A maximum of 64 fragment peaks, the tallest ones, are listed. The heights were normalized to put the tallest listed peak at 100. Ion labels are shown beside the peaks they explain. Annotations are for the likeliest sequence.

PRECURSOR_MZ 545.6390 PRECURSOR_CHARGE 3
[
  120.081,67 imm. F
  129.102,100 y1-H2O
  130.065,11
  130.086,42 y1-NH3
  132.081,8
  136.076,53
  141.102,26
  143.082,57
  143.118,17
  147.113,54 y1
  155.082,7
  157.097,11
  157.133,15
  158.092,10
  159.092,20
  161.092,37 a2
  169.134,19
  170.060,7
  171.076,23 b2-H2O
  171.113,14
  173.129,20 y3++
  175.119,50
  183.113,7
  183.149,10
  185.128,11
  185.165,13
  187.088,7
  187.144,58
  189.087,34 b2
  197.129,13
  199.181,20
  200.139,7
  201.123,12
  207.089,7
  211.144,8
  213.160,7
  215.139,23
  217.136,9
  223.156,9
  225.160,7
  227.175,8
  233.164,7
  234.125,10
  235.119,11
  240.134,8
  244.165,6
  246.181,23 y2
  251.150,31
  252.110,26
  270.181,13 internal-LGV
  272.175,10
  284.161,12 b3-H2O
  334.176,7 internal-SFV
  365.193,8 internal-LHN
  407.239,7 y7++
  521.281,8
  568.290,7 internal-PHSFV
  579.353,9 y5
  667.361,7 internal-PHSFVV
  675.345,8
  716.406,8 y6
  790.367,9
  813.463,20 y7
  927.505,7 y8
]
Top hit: STLGVLHNPHSFVVK, 0.99
Modifications: none
Elemental formula: C75H119N21O20
Calculated monoisotopic mass: 1633.8940 Da
Mass error: +0.7 ppm
Matched intensity: 42%
Bond coverage: 8 of 14
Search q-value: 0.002
Protein: Rhamnogalacturonan lyase domain-containing protein (NIDE3308, D8PIA9)
Residues: 141-155
Order not fixed by the main ion series: S1-T2, L3-H7, S11-F12

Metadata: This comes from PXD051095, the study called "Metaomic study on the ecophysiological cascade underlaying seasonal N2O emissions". Sample conditions: organism: wastewater treatment plant microbial community; extract: total protein, tryptic peptides. Enzyme used for proteolysis: trypsin. Run on Q Exactive Plus, fragmented with HCD.